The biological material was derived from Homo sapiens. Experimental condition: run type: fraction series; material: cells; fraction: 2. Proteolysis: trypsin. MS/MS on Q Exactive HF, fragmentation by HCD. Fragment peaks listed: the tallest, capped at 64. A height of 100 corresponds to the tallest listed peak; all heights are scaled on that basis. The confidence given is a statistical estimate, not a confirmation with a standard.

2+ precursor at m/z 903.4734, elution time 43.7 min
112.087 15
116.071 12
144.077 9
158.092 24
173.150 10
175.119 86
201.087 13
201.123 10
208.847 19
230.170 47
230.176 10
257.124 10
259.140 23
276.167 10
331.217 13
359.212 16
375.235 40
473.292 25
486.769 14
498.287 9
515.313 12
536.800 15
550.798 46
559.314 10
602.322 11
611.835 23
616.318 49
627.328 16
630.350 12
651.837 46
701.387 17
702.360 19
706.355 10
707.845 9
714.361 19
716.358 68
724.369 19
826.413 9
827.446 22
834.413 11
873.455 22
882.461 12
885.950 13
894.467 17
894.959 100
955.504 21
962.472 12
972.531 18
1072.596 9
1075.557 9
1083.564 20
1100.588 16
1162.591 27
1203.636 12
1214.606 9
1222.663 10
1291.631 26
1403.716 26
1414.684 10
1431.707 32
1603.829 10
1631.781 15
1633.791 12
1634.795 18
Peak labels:
112.087	immonium R-NH3
158.092	y1-NH3
175.119	y1
201.087	int AE
201.123	int SL
230.170	intact tag
257.124	int QQ
259.140	y2-NH3
276.167	y2
331.217	a1
359.212	b1
375.235	y3
486.769	b6++
498.287	b2-NH3
515.313	b2
550.798	b7++
616.318	b8++
627.328	b3-NH3
651.837	b9++
706.355	y6
707.845	b10-NH3++
714.361	b4-NH3
716.358	b10++
724.369	y12++
827.446	b5-NH3
834.413	y7
894.467	precursor-H2O++
894.959	precursor-NH3++
955.504	b6-NH3
962.472	y8
972.531	b6
1072.596	a7
1075.557	y9
1083.564	b7-NH3
1100.588	b7
1162.591	y10
1214.606	b8-NH3
1291.631	y11
1403.716	a10
1414.684	b10-NH3
1431.707	b10
Shortlist:
  [+229.1629]-ERESLQQMAEVTR	secure
Modified residues: a TMT 6/10/11-plex tag on the N-terminus
Calculated monoisotopic mass: 1804.9304 Da
Species: Homo sapiens
Observed mass: 1804.932 Da
Residues whose order the peaks leave open: none